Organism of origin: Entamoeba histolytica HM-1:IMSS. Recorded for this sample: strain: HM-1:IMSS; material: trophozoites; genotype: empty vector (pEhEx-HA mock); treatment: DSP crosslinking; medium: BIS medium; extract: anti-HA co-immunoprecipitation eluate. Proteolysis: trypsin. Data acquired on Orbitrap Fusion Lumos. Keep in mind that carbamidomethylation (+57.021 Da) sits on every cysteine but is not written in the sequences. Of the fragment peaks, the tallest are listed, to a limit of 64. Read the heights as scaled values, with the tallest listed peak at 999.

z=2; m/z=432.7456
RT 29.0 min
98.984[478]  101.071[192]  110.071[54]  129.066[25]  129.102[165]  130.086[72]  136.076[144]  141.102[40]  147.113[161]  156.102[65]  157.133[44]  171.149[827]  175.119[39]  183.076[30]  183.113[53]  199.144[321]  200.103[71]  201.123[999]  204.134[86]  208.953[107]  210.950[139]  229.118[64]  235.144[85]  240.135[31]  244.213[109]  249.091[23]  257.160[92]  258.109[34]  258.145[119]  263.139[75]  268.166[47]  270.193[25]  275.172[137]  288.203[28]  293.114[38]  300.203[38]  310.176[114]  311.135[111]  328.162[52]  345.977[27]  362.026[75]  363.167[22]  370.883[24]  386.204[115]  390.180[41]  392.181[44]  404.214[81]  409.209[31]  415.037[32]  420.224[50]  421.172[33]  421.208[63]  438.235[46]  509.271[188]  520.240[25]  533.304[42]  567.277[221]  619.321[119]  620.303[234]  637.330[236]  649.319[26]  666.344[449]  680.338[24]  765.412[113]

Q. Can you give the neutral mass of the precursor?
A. 863.477 Da; that is (m/z − 1.00728) times 2.

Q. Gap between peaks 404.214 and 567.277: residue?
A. A residue mass of 163.063, that of tyrosine (Y), matches the observed gap of 163.063.

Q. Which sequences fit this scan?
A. VVVYEQK, probability 0.99

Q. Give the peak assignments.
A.
101.071	immonium Q
129.102	y1-H2O
130.086	y1-NH3
136.076	immonium Y
147.113	y1
171.149	a2
199.144	b2
257.160	y2-H2O
258.145	y2-NH3
275.172	y2
386.204	y3-H2O
392.181	int VYE
404.214	y3
421.172	int YEQ
520.240	int VYEQ
567.277	y4
649.319	y5-NH3
666.344	y5
765.412	y6